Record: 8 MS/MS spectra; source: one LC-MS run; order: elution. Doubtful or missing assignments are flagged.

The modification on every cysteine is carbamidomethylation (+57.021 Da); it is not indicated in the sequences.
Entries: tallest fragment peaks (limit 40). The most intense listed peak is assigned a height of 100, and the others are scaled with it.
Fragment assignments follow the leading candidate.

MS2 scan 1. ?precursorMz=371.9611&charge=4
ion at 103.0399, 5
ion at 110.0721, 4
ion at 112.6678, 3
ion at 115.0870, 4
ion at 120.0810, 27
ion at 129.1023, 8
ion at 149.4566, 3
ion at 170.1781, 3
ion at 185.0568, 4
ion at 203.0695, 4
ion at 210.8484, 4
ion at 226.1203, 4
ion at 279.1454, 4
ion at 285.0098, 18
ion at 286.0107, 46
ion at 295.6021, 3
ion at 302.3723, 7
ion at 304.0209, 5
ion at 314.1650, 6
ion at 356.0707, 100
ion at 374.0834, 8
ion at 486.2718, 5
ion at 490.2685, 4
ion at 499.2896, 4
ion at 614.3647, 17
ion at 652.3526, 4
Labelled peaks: [(614.36, "y5"), (499.29, "b4"), (129.10, "y1-H2O"), (120.08, "immonium F")]
Match: KLQEFPQPVRDK [low]

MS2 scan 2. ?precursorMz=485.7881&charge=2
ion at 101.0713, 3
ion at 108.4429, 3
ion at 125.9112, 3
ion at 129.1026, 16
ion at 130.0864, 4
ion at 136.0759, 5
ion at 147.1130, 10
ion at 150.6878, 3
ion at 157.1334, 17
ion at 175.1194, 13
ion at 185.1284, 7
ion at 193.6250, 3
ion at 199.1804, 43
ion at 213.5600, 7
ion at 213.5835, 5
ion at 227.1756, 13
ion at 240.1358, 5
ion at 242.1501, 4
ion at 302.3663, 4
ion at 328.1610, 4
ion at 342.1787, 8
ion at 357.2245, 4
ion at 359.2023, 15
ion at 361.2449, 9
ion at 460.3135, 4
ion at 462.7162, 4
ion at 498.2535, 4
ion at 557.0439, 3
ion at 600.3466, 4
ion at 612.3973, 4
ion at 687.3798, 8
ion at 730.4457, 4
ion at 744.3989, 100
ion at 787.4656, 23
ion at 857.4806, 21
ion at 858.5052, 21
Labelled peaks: [(175.12, "y1"), (359.20, "y3"), (600.35, "y5"), (687.38, "y6"), (744.40, "y7"), (857.48, "y8"), (227.18, "b2"), (342.18, "y3-NH3"), (199.18, "a2"), (242.15, "internal-LQ"), (101.07, "immonium Q")]
Match: ILGSLQPSR [high]

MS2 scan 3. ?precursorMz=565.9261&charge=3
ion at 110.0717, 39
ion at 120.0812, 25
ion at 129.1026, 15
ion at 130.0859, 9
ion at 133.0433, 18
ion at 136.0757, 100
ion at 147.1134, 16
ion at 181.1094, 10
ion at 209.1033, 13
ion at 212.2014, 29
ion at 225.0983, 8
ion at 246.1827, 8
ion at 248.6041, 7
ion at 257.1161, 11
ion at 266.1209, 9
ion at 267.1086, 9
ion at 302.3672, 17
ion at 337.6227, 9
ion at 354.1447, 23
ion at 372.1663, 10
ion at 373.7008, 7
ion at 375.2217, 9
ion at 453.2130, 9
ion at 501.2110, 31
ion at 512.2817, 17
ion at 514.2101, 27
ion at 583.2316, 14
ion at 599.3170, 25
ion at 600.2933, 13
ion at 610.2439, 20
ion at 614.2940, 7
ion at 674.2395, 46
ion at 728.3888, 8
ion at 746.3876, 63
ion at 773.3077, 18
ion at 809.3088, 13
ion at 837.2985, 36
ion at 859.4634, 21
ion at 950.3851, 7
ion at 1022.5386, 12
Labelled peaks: [(147.11, "y1"), (246.18, "y2"), (375.22, "y3"), (512.28, "y4"), (599.32, "y5"), (746.39, "y6"), (373.70, "y6(2+)"), (859.46, "y7"), (1022.54, "y8"), (209.10, "b2"), (514.21, "b5"), (674.24, "b6"), (337.62, "b6(2+)"), (837.30, "b7"), (950.39, "b8"), (129.10, "y1-H2O"), (130.09, "y1-NH3"), (248.60, "b5-H2O(2+)"), (610.24, "b6-CH4SO"), (773.31, "b7-CH4SO"), (181.11, "a2"), (809.31, "a7"), (225.10, "internal-SH"), (267.11, "internal-HE"), (372.17, "internal-FSH"), (453.21, "internal-SHEV"), (501.21, "internal-FSHE"), (110.07, "immonium H"), (120.08, "immonium F"), (133.04, "immonium C(cam)"), (136.08, "immonium Y")]
Match: HAM[+15.9949]TGCYLFSHEVK [high]

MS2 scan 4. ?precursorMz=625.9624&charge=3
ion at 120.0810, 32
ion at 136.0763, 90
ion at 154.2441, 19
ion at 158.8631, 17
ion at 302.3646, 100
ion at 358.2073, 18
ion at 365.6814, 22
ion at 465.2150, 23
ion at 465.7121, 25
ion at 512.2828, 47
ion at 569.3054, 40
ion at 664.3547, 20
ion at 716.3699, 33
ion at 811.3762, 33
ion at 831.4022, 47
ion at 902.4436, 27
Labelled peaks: [(358.21, "y3"), (512.28, "y5"), (569.31, "y6"), (716.37, "y7"), (831.40, "y8"), (902.44, "y9"), (811.38, "b7"), (120.08, "immonium F"), (136.08, "immonium Y")]
Match: LAHDLNM[+15.9949]YADFGPGPNK [fairly high]

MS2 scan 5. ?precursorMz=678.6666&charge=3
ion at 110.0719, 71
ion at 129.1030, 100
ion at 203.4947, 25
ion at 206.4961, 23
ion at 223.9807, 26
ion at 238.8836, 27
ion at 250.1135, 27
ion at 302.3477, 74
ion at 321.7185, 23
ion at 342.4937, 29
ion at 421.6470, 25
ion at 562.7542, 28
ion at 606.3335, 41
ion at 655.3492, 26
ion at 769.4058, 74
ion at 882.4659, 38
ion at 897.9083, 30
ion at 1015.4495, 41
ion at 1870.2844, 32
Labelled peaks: [(606.33, "y5"), (769.41, "y6"), (882.47, "y7"), (1015.45, "b8"), (110.07, "immonium H")]
Match: KLWNENDDHLYIFGRN [fairly high]

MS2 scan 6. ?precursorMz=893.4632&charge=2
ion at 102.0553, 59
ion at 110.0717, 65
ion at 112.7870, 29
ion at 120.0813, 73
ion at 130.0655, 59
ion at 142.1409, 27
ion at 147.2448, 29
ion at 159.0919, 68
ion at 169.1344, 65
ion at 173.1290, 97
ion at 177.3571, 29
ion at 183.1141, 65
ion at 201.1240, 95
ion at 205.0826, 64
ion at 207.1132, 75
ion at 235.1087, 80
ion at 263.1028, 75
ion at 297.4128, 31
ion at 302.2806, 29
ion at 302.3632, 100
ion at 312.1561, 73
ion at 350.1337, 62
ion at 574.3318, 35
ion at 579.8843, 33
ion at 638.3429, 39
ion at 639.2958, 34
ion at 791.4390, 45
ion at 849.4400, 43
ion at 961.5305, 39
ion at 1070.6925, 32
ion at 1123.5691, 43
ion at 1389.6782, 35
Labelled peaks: [(205.08, "y2"), (639.30, "y6"), (1123.57, "y10"), (201.12, "b2"), (791.44, "b7"), (961.53, "b9"), (183.11, "b2-H2O"), (312.16, "b3-H2O"), (173.13, "a2"), (207.11, "internal-SF-CO"), (235.11, "internal-SF"), (263.10, "internal-FD"), (350.13, "internal-SFD"), (102.06, "immonium E"), (110.07, "immonium H"), (120.08, "immonium F"), (159.09, "immonium W")]
Match: LSEPVHKLGWSLSFDA [fairly high]

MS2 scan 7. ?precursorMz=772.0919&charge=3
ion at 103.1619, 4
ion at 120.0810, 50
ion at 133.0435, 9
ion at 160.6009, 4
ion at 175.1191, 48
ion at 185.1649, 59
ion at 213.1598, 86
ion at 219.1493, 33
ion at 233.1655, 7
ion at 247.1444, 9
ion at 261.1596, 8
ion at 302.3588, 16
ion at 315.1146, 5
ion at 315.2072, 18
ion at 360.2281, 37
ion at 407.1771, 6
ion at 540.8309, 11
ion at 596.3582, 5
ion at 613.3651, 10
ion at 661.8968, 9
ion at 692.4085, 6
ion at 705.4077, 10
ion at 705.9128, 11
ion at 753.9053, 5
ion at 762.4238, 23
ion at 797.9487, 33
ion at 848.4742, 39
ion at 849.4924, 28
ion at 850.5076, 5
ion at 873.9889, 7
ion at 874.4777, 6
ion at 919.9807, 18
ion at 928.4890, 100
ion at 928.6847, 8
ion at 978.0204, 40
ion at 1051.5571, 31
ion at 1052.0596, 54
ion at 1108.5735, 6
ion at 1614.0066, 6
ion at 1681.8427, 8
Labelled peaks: [(175.12, "y1"), (613.37, "y5"), (540.83, "y9(2+)"), (661.90, "y11(2+)"), (705.41, "y12(2+)"), (762.42, "y13(2+)"), (797.95, "y14(2+)"), (848.47, "y15(2+)"), (928.49, "y16(2+)"), (978.02, "y17(2+)"), (1051.56, "y18(2+)"), (213.16, "b2"), (360.23, "b3"), (849.49, "y7-NH3"), (919.98, "y16-NH3(2+)"), (185.16, "a2"), (219.15, "internal-FV-CO"), (233.17, "internal-LF-CO"), (247.14, "internal-FV"), (261.16, "internal-LF"), (407.18, "internal-FVC"), (692.41, "internal-PRPLLD"), (120.08, "immonium F"), (133.04, "immonium C(cam)"), (705.91, "y12(2+)+i"), (1052.06, "y18(2+)+i")]
Match: VLFVCTANSLETIPRPLLDR [high]

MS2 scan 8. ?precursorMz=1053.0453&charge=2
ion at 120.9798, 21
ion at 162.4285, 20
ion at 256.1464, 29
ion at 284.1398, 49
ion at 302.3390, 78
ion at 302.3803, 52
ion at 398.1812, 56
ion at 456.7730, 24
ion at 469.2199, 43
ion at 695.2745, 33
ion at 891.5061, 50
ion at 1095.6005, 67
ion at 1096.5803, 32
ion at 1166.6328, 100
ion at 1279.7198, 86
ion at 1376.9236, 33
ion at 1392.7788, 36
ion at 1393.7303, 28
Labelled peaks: [(891.51, "y9"), (1095.60, "y11"), (1166.63, "y12"), (1279.72, "y13"), (695.27, "b6-H2O"), (256.15, "internal-PW-CO"), (284.14, "internal-PW"), (398.18, "internal-PWN"), (469.22, "internal-PWNA")]
Match: EDPWNAIIAGFFTGGALAVR [fairly high]

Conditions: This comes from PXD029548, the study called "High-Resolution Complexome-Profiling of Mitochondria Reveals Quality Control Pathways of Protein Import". Source organism: Saccharomyces cerevisiae. Complexome profiling of yeast mitochondria: digitonin-solubilised mitochondrial protein assemblies were separated by blue native gel electrophoresis, the gel lane was cryo-sliced into 0.3 mm slices and each slice was analysed by quantitative LC-MS to build abundance-mass profiles for the mitochondrial proteome. The profiles were used to find assemblies and quality-control factors at the protein import gate. Digestion: trypsin. Note that the instrument was Orbitrap Exploris 480.